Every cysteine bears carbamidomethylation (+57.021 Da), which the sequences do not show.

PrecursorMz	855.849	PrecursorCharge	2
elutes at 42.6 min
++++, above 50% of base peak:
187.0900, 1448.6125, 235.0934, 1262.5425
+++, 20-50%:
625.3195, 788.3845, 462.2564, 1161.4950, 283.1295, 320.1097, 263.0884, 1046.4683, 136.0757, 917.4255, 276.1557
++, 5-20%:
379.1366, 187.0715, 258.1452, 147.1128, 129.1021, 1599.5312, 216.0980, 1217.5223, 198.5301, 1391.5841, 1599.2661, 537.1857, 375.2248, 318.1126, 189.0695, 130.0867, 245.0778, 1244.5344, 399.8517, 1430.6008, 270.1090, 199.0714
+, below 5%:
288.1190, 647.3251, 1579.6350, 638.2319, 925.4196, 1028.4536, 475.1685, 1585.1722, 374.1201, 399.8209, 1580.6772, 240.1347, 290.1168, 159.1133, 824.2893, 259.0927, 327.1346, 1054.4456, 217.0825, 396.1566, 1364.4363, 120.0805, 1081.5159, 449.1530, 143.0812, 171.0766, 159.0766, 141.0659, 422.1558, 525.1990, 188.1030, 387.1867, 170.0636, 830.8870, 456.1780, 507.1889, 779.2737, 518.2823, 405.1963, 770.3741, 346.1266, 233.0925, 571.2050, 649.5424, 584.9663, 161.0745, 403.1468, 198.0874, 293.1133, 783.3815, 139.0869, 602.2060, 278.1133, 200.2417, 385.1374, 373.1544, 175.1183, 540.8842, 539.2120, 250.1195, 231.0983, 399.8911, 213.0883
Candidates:
1. MMGETDEEYYSVEK: 0.99
PTMs: none
Explained intensity: 68%
Bonds covered: 13 of 13
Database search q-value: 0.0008
Measured neutral mass: 1709.683 Da
Residues the ladder does not order: none
Ions assigned:
- 147.1128: y1
- 276.1557: y2
- 375.2248: y3
- 462.2564: y4
- 625.3195: y5
- 788.3845: y6
- 917.4255: y7
- 1046.4683: y8
- 1161.4950: y9
- 1262.5425: y10
- 1391.5841: y11
- 1448.6125: y12
- 1579.6350: y13
- 263.0884: b2
- 320.1097: b3
- 449.1530: b4
- 129.1021: y1-H2O
- 130.0867: y1-NH3
- 258.1452: y2-H2O
- 770.3741: y6-H2O
- 1028.4536: y8-H2O
- 1244.5344: y10-H2O
- 1430.6008: y12-H2O
- 245.0778: b2-H2O
- 235.0934: a2
- 159.0766: int. GE-CO
- 161.0745: int. MG-CO
- 187.0715: int. GE
- 189.0695: int. MG
- 199.0714: int. TD-H2O
- 213.0883: int. ET-H2O
- 217.0825: int. TD
- 231.0983: int. ET
- 259.0927: int. EE
- 270.1090: int. GET-H2O
- 288.1190: int. GET
- 293.1133: int. EY
- 318.1126: int. MGE
- 327.1346: int. YY
- 346.1266: int. ETD
- 374.1201: int. DEE
- 403.1468: int. GETD
- 422.1558: int. EEY
- 456.1780: int. EYY
- 475.1685: int. ETDE
- 537.1857: int. DEEY
- 136.0757: imm(Y)

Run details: Sample source (organism): Schistosoma mansoni. Adult worms perfused from mice at 45 days, fixed in RNAlater, microdissected; sonicated, RapiGest denaturation, reduction/alkylation, trypsin digestion; nano-LC-MS/MS DDA on Q Exactive HF, Orbitrap Fusion (CID/HCD) or Q Exactive (geLC). Recorded for this sample: material: esophageal fragment; time: adult, 45 days after mouse infection. Digested with trypsin.